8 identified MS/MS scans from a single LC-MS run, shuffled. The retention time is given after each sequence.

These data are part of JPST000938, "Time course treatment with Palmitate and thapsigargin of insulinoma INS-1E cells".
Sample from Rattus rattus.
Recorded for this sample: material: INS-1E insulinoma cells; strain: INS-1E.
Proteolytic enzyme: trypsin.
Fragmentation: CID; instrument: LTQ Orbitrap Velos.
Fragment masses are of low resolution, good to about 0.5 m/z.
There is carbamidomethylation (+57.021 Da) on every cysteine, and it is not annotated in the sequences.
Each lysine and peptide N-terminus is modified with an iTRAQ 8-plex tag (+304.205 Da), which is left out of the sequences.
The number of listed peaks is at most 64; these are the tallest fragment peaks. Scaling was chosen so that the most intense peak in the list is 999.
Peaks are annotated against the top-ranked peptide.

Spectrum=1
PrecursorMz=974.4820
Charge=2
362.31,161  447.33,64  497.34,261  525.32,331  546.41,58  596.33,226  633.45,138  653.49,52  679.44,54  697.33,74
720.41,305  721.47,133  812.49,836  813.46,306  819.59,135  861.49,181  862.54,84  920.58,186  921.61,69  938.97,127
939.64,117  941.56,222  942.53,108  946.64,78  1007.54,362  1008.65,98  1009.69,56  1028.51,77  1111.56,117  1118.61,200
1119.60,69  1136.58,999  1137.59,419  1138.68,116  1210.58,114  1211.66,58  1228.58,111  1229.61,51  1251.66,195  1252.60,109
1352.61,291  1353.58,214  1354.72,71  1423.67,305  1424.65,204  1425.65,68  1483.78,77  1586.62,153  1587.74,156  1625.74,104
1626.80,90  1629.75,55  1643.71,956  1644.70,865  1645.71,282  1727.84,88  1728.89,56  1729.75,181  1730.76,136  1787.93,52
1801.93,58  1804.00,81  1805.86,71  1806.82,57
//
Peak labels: 362.31 [b_1], 447.33 [y_4], 497.34 [a_2], 525.32 [b_2], 546.41 [y_5], 596.33 [b_3], 633.45 [y_6], 679.44 [b_4-H2O], 697.33 [b_4], 720.41 [y_7], 721.47 [y_7+i], 812.49 [b_5], 813.46 [b_5+i], 819.59 [y_8], 920.58 [y_9], 921.61 [y_9+i], 941.56 [b_6], 942.53 [b_6+i], 1007.54 [y_10], 1008.65 [y_10+i], 1028.51 [b_7], 1111.56 [b_8-H2O], 1118.61 [y_11-H2O], 1136.58 [y_11], 1137.59 [y_11+i], 1210.58 [b_9-H2O], 1211.66 [b_9-H2O+i], 1228.58 [b_9], 1229.61 [b_9+i], 1251.66 [y_12], 1252.60 [y_12+i], 1352.61 [y_13], 1353.58 [y_13+i], 1423.67 [y_14], 1424.65 [y_14+i], 1483.78 [b_12-H2O], 1586.62 [y_15], 1587.74 [y_15+i], 1629.75 [b_13]
Peptide: GYATDESTVSSVQGSR
Confidence: 99%
RT: 34.6 min

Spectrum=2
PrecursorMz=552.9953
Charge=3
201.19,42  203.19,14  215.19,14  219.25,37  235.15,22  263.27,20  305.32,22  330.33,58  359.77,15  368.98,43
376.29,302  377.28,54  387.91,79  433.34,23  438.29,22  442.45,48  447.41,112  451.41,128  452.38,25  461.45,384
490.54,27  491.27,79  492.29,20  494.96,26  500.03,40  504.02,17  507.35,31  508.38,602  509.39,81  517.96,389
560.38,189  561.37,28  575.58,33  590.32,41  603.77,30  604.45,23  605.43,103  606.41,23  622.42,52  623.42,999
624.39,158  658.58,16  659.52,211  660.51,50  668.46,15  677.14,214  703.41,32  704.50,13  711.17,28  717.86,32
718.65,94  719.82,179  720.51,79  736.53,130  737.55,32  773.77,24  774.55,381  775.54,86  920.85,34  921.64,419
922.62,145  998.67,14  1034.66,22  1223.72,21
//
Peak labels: 368.98 [y_4^2], 376.29 [b_1], 377.28 [b_1+i], 387.91 [b_5^2], 442.45 [y_5^2], 447.41 [b_2], 451.41 [y_1], 461.45 [b_6^2], 500.03 [y_6^2], 508.38 [y_2], 509.39 [y_2+i], 517.96 [b_7^2], 560.38 [b_3], 561.37 [b_3+i], 575.58 [b_8^2], 605.43 [y_3-H2O], 623.42 [y_3], 624.39 [y_3+i], 659.52 [b_4], 660.51 [b_4+i], 736.53 [y_4], 737.55 [y_4+i], 774.55 [b_5], 775.54 [b_5+i], 921.64 [b_6], 922.62 [b_6+i], 998.67 [y_6], 1034.66 [b_7]
Peptide: AALVDFLDGK
Confidence: 99%
RT: 77.2 min

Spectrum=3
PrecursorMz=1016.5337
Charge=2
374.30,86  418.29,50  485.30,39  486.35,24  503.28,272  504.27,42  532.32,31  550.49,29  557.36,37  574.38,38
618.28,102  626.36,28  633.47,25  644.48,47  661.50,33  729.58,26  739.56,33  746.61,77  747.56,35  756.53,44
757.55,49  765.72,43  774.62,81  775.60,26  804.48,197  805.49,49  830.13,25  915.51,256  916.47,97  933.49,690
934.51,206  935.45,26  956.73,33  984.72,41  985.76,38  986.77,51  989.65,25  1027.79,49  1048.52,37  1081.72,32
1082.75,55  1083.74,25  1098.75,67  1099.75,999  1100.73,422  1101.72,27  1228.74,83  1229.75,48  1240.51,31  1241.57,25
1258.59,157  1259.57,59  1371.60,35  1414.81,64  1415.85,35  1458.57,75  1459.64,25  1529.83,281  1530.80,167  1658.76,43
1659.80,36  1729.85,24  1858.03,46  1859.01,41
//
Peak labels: 374.30 [y_3], 418.29 [b_1], 485.30 [y_4-H2O], 503.28 [y_4], 504.27 [y_4+i], 557.36 [b_2-NH3], 574.38 [b_2], 618.28 [y_5], 633.47 [a_3], 644.48 [b_3-NH3], 661.50 [b_3], 746.61 [a_4], 756.53 [b_4-H2O], 757.55 [b_4-NH3], 774.62 [b_4], 775.60 [b_4+i], 804.48 [y_7], 805.49 [y_7+i], 915.51 [y_8-H2O], 916.47 [y_8-H2O+i], 933.49 [y_8], 934.51 [y_8+i], 956.73 [a_6], 984.72 [b_6], 1048.52 [y_9], 1081.72 [b_7-H2O], 1082.75 [b_7-NH3], 1083.74 [b_7-NH3+i], 1099.75 [b_7], 1100.73 [b_7+i], 1228.74 [b_8], 1229.75 [b_8+i], 1240.51 [y_11-H2O], 1258.59 [y_11], 1259.57 [y_11+i], 1371.60 [y_12], 1414.81 [b_10], 1415.85 [b_10+i], 1458.57 [y_13], 1459.64 [y_13+i], 1529.83 [b_11], 1530.80 [b_11+i], 1658.76 [b_12], 1659.80 [b_12+i], 1729.85 [b_13], 1858.03 [b_14], 1859.01 [b_14+i]
Peptide: LRSIPLDEGEDEAQR
Confidence: 99%
RT: 53.6 min

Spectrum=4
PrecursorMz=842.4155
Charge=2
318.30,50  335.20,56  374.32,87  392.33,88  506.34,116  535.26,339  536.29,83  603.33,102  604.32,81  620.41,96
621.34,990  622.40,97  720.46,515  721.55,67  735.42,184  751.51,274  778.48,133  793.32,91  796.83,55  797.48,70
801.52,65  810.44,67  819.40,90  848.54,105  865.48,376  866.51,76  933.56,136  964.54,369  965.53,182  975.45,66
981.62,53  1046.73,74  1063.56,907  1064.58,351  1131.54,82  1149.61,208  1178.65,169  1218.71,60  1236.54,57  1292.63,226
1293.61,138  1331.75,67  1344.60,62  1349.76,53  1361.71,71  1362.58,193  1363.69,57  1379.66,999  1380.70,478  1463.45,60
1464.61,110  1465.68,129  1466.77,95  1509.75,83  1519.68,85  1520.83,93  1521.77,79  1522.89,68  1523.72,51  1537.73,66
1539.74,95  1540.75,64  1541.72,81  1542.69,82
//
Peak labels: 318.30 [y_2-NH3], 335.20 [y_2], 392.33 [b_1], 506.34 [b_2], 535.26 [y_4], 536.29 [y_4+i], 603.33 [b_3-H2O], 621.34 [b_3], 622.40 [b_3+i], 720.46 [b_4], 721.55 [b_4+i], 751.51 [y_6], 801.52 [b_5-H2O], 819.40 [b_5], 865.48 [y_7], 866.51 [y_7+i], 933.56 [b_6], 964.54 [y_8], 965.53 [y_8+i], 1063.56 [y_9], 1064.58 [y_9+i], 1131.54 [b_8-H2O], 1149.61 [b_8], 1178.65 [y_10], 1218.71 [b_9-H2O], 1236.54 [b_9], 1292.63 [y_11], 1293.61 [y_11+i], 1331.75 [b_10-H2O], 1349.76 [b_10], 1509.75 [b_11]
Peptide: SNDVVNSESICR
Confidence: 99%
RT: 31.8 min

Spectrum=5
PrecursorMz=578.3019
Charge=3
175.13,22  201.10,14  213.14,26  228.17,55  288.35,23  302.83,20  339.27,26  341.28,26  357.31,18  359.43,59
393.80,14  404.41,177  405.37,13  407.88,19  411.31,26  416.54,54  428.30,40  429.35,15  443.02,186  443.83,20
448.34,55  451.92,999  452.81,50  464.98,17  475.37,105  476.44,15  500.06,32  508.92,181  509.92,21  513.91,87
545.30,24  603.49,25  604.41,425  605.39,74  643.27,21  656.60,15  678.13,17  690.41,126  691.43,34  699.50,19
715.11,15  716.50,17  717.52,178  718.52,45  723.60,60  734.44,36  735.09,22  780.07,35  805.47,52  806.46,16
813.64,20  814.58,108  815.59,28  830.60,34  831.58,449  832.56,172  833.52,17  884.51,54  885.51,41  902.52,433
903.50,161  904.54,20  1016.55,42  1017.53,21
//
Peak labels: 175.13 [y_1], 288.35 [y_2], 404.41 [b_1], 405.37 [b_1+i], 443.02 [y_7-H2O^2], 448.34 [y_3], 451.92 [y_7^2], 475.37 [b_2], 476.44 [b_2+i], 508.92 [y_8^2], 545.30 [y_4-NH3], 604.41 [b_3], 605.39 [b_3+i], 690.41 [y_5], 691.43 [y_5+i], 717.52 [b_4], 718.52 [b_4+i], 723.60 [b_10^2], 780.07 [b_11^2], 805.47 [y_6], 806.46 [y_6+i], 814.58 [b_5-NH3], 815.59 [b_5-NH3+i], 831.58 [b_5], 832.56 [b_5+i], 884.51 [y_7-H2O], 902.52 [y_7], 903.50 [y_7+i], 1016.55 [y_8], 1017.53 [y_8+i]
Peptide: VAELNPDQNCIR
Confidence: 99%
RT: 53.0 min

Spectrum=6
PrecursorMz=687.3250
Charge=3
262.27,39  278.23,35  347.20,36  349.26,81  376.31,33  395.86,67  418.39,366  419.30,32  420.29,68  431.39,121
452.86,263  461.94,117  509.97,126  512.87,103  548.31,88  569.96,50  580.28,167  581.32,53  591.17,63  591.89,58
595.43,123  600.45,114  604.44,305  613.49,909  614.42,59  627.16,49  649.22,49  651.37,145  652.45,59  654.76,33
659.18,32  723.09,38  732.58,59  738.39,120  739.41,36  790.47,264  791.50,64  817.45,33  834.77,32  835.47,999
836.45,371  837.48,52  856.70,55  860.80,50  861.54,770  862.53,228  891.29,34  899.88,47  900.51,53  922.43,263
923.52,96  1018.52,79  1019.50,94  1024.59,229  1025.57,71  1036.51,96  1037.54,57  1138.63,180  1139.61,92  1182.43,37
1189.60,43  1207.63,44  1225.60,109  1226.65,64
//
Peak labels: 262.27 [y_2], 349.26 [y_3], 376.31 [b_1], 418.39 [y_8^2], 420.29 [y_4], 431.39 [b_6^2], 452.86 [y_9-H2O^2], 461.94 [y_9^2], 509.97 [y_10-H2O^2], 512.87 [b_7^2], 548.31 [b_3], 569.96 [b_8^2], 580.28 [y_5], 581.32 [y_5+i], 600.45 [y_11^2], 604.44 [b_9-H2O^2], 613.49 [b_9^2], 651.37 [y_6], 652.45 [y_6+i], 738.39 [y_7], 739.41 [y_7+i], 790.47 [b_5], 791.50 [b_5+i], 817.45 [y_8-H2O], 835.47 [y_8], 836.45 [y_8+i], 856.70 [b_14^2], 861.54 [b_6], 862.53 [b_6+i], 899.88 [b_15^2], 922.43 [y_9], 923.52 [y_9+i], 1018.52 [y_10-H2O], 1019.50 [y_10-NH3], 1024.59 [b_7], 1025.57 [b_7+i], 1036.51 [y_10], 1037.54 [y_10+i], 1138.63 [b_8], 1139.61 [b_8+i], 1207.63 [b_9-H2O], 1225.60 [b_9], 1226.65 [b_9+i]
Peptide: AGDELAYNSPSACASSR
Confidence: 99%
RT: 39.5 min

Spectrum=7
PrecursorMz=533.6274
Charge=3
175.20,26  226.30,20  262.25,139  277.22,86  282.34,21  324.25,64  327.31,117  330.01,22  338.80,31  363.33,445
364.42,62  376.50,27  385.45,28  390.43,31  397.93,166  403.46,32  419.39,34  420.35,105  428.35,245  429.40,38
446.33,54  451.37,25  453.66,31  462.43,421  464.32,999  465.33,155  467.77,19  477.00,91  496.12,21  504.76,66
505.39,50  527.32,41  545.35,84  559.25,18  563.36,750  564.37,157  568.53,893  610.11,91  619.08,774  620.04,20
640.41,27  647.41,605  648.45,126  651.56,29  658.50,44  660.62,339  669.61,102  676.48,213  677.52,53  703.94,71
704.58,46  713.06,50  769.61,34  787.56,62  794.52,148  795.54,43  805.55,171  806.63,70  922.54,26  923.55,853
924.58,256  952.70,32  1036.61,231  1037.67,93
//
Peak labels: 175.20 [y_1], 262.25 [y_2], 282.34 [y_5^2], 338.80 [y_6^2], 363.33 [y_3], 364.42 [y_3+i], 397.93 [b_4^2], 403.46 [y_7^2], 420.35 [b_1], 446.33 [y_4-H2O], 462.43 [b_5^2], 464.32 [y_4], 465.33 [y_4+i], 477.00 [y_8^2], 545.35 [y_5-H2O], 563.36 [y_5], 564.37 [y_5+i], 568.53 [b_7^2], 610.11 [b_8-H2O^2], 619.08 [b_8^2], 647.41 [b_3], 648.45 [b_3+i], 658.50 [y_6-H2O], 660.62 [b_9-H2O^2], 669.61 [b_9^2], 676.48 [y_6], 677.52 [y_6+i], 703.94 [b_10-H2O^2], 713.06 [b_10^2], 787.56 [y_7-H2O], 794.52 [b_4], 795.54 [b_4+i], 805.55 [y_7], 806.63 [y_7+i], 923.55 [b_5], 924.58 [b_5+i], 952.70 [y_8], 1036.61 [b_6], 1037.67 [b_6+i]
Peptide: DNLFEIVTTSR
Confidence: 99%
RT: 73.5 min

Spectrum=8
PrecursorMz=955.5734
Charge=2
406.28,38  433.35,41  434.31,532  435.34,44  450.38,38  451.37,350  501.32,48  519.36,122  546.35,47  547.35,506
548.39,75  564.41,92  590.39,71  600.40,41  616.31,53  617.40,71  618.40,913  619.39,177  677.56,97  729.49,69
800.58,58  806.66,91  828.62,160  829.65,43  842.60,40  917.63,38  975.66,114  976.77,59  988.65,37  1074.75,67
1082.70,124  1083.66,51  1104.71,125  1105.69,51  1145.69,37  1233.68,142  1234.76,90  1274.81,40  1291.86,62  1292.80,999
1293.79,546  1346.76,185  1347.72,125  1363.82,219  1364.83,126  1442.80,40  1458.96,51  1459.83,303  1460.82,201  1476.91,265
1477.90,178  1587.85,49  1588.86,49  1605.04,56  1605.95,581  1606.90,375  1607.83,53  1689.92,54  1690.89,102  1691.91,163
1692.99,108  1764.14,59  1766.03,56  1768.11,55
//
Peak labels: 406.28 [a_1], 433.35 [y_1-H2O], 434.31 [b_1], 435.34 [b_1+i], 451.37 [y_1], 519.36 [a_2], 546.35 [y_2-H2O], 547.35 [b_2], 548.39 [b_2+i], 564.41 [y_2], 590.39 [a_3], 600.40 [b_3-H2O], 618.40 [b_3], 619.39 [b_3+i], 677.56 [y_3], 800.58 [a_5], 806.66 [y_4], 828.62 [b_5], 829.65 [b_5+i], 917.63 [y_5-H2O], 975.66 [b_6], 976.77 [b_6+i], 1082.70 [y_6], 1083.66 [y_6+i], 1104.71 [b_7], 1105.69 [b_7+i], 1233.68 [b_8], 1234.76 [b_8+i], 1274.81 [y_8-H2O], 1292.80 [y_8], 1293.79 [y_8+i], 1346.76 [b_9], 1347.72 [b_9+i], 1363.82 [y_9], 1364.83 [y_9+i], 1442.80 [b_10-NH3], 1458.96 [y_10-H2O], 1459.83 [b_10], 1460.82 [b_10+i], 1476.91 [y_10], 1477.90 [y_10+i]
Peptide: ELAPLFEELIK
Confidence: 99%
RT: 86.7 min